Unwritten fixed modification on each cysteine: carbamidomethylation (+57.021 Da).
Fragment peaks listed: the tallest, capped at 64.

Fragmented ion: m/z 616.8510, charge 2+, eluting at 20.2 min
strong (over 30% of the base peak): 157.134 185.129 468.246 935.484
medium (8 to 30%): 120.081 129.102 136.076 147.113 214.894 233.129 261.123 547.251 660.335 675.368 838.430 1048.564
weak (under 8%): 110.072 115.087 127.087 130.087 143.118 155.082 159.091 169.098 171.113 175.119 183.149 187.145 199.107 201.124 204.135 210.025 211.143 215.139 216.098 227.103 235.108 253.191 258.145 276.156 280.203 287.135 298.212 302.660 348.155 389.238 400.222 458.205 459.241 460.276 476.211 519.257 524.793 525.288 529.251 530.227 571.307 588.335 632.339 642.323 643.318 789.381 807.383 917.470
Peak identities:
147.113,y1 +K
276.156,y2 +E
389.238,y3 +L
460.276,y4 +A
588.335,y5 +Q
675.368,y6 +S
838.430,y7 +Y
935.484,y8 +P
468.246,y8++
1048.564,y9 +L
524.793,y9++
185.129,b2 +AI
298.212,b3 +L
129.102,y1-H2O
130.087,y1-NH3
258.145,y2-H2O
571.307,y5-NH3
917.470,y8-H2O
459.241,y8-H2O++
280.203,b3-H2O
157.134,a2
183.149,int(LP-CO)
211.143,int(LP)
216.098,int(SQ)
233.129,int(PY-CO)
261.123,int(PY)
287.135,int(SQA)
348.155,int(PYS)
400.222,int(SQAL)
476.211,int(PYSQ)
547.251,int(PYSQA)
660.335,int(PYSQAL)
136.076,immonium Y
Possible identities:
#1 AILPYSQALEK, 0.99
PTMs: none
Molecular formula: C57H93N13O17
Calculated mass: 1231.6812 Da
Precursor mass error: +5.0 ppm
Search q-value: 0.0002
Precursor neutral mass: 1231.687 Da
Order not shown by the fragments: A1-I2

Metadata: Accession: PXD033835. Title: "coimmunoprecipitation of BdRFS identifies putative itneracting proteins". Sample origin: Brachypodium distachyon. Enzyme used for proteolysis: trypsin. Fragment spectra were generated by HCD and measured on Q Exactive HF.